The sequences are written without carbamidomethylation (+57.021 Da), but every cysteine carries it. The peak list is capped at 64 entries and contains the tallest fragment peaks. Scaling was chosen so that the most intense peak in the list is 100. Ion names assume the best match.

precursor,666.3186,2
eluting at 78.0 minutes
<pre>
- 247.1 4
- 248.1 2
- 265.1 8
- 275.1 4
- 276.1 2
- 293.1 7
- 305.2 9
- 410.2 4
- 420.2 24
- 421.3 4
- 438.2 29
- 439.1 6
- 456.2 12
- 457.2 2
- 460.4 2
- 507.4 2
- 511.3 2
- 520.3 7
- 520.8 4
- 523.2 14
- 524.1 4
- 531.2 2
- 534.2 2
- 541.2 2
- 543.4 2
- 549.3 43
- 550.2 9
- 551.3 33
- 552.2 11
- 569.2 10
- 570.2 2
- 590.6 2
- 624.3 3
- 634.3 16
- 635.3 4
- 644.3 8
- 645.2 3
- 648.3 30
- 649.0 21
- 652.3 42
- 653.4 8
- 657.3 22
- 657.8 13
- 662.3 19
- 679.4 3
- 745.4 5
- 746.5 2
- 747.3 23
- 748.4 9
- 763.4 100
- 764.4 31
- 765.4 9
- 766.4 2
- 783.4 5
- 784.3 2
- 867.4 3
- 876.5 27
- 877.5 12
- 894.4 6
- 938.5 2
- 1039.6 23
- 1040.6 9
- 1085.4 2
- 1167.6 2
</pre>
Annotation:
ion	m/z
y3 +GTK	305.2
y4 +D	420.2
y5 +E	549.3
y6 +L	662.3
y7 +T	763.4
y8 +L	876.5
y9 +Y	1039.6
y9²⁺	520.3
b2 +EY	293.1
b3 +Y	456.2
b4 +L	569.2
b6 +TL	783.4
y5-H2O	531.2
y6-H2O	644.3
y7-H2O	745.4
y9-H2O²⁺	511.3
b2-H2O	275.1
b3-H2O	438.2
b4-H2O	551.3
b5-H2O	652.3
b7-H2O	894.4
b10-H2O	1167.6
a2	265.1
precursor-H2O²⁺	657.3
y4 iso1	421.3
b3-H2O iso1	439.1
b3 iso1	457.2
y5 iso1	550.2
b4-H2O iso1	552.2
b4 iso1	570.2
y6-H2O iso1	645.2
b5-H2O iso1	653.4
y7 iso1	764.4
b6 iso1	784.3
y8 iso1	877.5
y9 iso1	1040.6
Matches:
* EYYLTLEDGTK 0.99
Theoretical neutral mass: 1330.6293 Da; Explained intensity: 74%; Bond coverage: 7 of 10; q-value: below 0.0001; Neutral mass: 1330.623 Da

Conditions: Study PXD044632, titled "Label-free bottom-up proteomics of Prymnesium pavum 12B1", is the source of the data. Derived from Prymnesium parvum. Cleavage enzyme: trypsin. Spectra were recorded on Orbitrap Fusion using CID fragmentation. Low-resolution MS/MS; allow 0.5 m/z on fragment masses.